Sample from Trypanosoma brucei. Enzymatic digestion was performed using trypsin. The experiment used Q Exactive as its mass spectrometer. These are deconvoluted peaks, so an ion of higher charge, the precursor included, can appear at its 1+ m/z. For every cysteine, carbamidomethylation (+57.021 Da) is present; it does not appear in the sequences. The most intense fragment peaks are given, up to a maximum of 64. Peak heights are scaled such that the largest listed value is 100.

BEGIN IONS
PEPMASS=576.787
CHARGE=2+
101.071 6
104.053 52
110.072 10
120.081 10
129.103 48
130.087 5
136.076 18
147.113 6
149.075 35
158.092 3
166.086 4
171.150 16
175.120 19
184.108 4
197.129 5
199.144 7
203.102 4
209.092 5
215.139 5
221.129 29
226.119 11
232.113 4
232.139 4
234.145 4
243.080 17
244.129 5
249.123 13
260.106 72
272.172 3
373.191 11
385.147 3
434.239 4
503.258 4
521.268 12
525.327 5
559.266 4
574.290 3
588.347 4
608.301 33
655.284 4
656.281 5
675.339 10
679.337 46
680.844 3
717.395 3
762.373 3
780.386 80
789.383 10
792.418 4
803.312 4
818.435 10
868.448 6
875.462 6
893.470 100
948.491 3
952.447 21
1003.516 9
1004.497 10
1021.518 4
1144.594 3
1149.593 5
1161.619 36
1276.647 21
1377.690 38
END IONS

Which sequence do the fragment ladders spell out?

With a charge of 2+, the precursor at m/z 576.787 amounts to 1151.559 Da as a neutral molecule.

The y-ion series, read from the C-terminus, with a start of 19.018 (water plus a proton):
y1 175.120: +156.102 = R
y2 232.139: +57.019 = G
y4 434.239: +202.100 = a gap consistent with T + T
y5 521.268: +87.029 = S
y6 608.301: +87.033 = S
y7 679.337: +71.036 = A
y8 780.386: +101.049 = T
y9 893.470: +113.084 = L/I
Gap between the last y ion and the whole peptide (MH+): 259.10 = a gap that fits C(+57.02) + V, or M + Q (order open)

The b ladder begins at 1.007 (a proton) and is read from the N-terminus:
b2 260.106: +259.099 = a gap that fits C(+57.02) + V, or M + Q (order open)
b3 373.191: +113.085 = L/I

Partial sequence: <259.099>LTASS<202.100>GR. L stands for leucine or isoleucine, which have the same mass.

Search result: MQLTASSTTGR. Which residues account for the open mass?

MQ weighs 259.099, for the gap of 259.099.
TT weighs 202.095, for the gap of 202.100.
Calculated mass 1151.560 Da; observed 1151.559 Da.

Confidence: 99%
Fragment annotation: 101.071 (imm(Q)); 104.053 (imm(M)); 158.092 (y1-NH3); 175.120 (y1); 197.129 (int. LT-H2O); 203.102 (int. TT); 215.139 (int. LT); 232.113 (a2); 232.139 (y2); 243.080 (b2-NH3); 260.106 (b2); 373.191 (b3); 434.239 (y4); 503.258 (y5-H2O); 521.268 (y5); 608.301 (y6); 679.337 (y7); 762.373 (y8-H2O); 780.386 (y8); 875.462 (y9-H2O); 893.470 (y9); 1003.516 (y10-H2O); 1004.497 (y10-NH3)